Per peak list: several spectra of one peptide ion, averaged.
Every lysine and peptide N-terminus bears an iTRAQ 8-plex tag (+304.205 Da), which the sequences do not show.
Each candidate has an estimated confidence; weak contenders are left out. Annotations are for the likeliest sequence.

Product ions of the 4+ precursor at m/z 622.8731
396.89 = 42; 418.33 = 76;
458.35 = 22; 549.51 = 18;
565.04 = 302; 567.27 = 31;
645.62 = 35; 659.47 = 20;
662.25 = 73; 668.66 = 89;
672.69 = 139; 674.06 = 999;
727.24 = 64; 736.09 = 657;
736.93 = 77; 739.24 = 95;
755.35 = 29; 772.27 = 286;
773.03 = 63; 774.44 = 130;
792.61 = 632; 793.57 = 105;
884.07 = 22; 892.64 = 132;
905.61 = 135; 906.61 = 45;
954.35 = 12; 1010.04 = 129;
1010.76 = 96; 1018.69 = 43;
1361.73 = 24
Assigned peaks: y10++ at 736.09, y13++ at 892.64, y15+++ at 662.25, b1 at 418.33, b5++ at 396.89, b6 at 905.61, b7 at 1018.69, b8++ at 567.27, b10 at 1361.73, b13++ at 1010.04, b5-H2O at 774.44, b10-H2O++ at 672.69, y11++ or b5 at 792.61, b6 M+1 at 906.61
Peptide candidates:
#1 ISSLSILDNNPQKPVVR (prob. 0.99)
Intensity explained: 50% | Taxon: Arabidopsis thaliana | Residues the ladder does not order: S3-L4, P11-K13, P14-R17

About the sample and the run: Sample origin: Arabidopsis thaliana. Peptides were fragmented with CID. Low-resolution MS/MS; allow 0.5 m/z on fragment masses.